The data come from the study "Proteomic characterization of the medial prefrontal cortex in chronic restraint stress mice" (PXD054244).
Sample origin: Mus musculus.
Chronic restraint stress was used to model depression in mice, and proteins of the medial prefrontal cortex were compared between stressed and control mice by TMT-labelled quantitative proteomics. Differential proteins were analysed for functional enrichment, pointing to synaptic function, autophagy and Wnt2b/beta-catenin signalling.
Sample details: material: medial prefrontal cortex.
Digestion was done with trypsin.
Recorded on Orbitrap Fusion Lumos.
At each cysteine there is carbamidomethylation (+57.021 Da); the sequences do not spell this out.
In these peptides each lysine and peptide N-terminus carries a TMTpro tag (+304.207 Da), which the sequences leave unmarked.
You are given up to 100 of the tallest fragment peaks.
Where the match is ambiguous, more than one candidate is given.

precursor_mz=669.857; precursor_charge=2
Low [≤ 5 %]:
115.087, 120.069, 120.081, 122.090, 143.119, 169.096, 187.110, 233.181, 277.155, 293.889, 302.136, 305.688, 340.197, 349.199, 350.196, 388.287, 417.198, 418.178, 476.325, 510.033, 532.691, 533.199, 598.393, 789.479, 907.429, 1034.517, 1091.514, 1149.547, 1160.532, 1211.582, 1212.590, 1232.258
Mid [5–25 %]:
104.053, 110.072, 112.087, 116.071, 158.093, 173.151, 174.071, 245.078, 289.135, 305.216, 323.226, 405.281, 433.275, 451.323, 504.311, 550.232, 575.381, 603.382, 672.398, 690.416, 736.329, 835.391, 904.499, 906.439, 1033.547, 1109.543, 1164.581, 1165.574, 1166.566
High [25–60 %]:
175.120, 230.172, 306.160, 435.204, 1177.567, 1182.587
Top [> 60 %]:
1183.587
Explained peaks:
ion	m/z
immonium M	104.053
immonium R-NH3	112.087
y1-NH3	158.093
y1	175.120
internal DE	245.078
y2-NH3	289.135
internal SVD	302.136
cleaved tag	305.216
y2	306.160
a1	405.281
y3-H2O	417.198
y3-NH3	418.178
b1	433.275
y3	435.204
b2	504.311
y4-NH3	533.199
y4	550.232
a3	575.381
b3	603.382
b4-H2O	672.398
b4	690.416
y6	736.329
b5	789.479
y7	835.391
b6	904.499
y8	906.439
b7	1033.547
b8	1164.581
Ranking:
* QAVSVDEMR, 99%
Modifications: only the fixed ones; Molecular formula: C49[13C]7H96N14[15N]2O19S; Matched intensity: 48%; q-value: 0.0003; From protein: Kinesin-like protein KIF3A (Kif3a, P28741); Residues: 35-43